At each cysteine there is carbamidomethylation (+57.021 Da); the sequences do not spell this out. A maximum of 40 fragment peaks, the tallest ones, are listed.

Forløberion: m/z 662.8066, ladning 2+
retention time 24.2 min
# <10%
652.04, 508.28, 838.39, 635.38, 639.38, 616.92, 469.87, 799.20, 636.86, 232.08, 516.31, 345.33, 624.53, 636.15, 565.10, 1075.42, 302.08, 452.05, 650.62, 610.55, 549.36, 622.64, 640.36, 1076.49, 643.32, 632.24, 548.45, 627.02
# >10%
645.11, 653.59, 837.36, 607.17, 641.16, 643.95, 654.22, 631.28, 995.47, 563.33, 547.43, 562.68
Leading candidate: EAEGTN[Deamidated]DVYIGR
Conf.: 95%
Modifications: deamidation on N6; Error: +3.3 ppm; Explained intensity: 34%; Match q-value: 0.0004; Source protein: Aspartate-semialdehyde dehydrogenase (asd, A0ABT5UM82); Organism: Eubacterium limosum; Observed mass: 1323.599 Da
Marked peaks:
y2: 232.08
a3: 302.08
y3: 345.33
y8++: 469.87
y4: 508.28
y10++: 562.68
y5: 607.17
precursor-H2O++: 653.59
b8-H2O: 799.20
y7: 837.36
y7 M+1: 838.39
y9: 995.47
b10-H2O: 1075.42

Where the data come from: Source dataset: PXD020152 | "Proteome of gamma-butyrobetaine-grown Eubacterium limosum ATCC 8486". Sample organism: Eubacterium limosum. Proteolysis: trypsin. Instrument of acquisition: Orbitrap Fusion. Fragments were measured at unit resolution, so match them within 0.5 m/z.